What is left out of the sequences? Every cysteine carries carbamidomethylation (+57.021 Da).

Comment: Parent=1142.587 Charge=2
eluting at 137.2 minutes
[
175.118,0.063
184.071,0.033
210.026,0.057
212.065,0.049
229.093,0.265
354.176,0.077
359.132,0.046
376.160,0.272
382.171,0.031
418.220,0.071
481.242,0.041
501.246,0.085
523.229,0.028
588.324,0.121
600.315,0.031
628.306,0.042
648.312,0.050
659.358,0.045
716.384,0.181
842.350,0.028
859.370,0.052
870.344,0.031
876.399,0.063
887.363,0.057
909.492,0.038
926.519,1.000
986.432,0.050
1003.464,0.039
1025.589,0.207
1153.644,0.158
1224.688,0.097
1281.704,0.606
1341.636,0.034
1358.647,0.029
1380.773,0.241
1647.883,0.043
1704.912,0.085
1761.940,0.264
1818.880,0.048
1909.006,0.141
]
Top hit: NNFFGGN[Ammonia-loss]GIVGAQVPIGAGLGWR [70%]
Assignments: 926.519 y9+; 1281.704 y13+; 376.160 b3+; 229.093 b2+; 1761.940 y19+; 1380.773 y14+; 1025.589 y10+; 716.384 y7+; 1153.644 y11+; 1909.006 y20+; 588.324 y5+; 1224.688 y12+; 1704.912 y18+; 418.220 y3+; 175.118 y1+; 887.363 b9-NH3+; 986.432 b10-NH3+; 212.065 b2-NH3+; 359.132 b3-NH3+; 659.358 y6+; 1647.883 y17+; 1003.464 b10+; 909.492 y9-NH3+; 1358.647 b14+; 523.229 b4+

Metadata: Species in the dataset: Leishmania tarentolae and Trypanosoma cruzi cruzi. Peptides were produced with trypsin as the protease. Acquired on Q Exactive.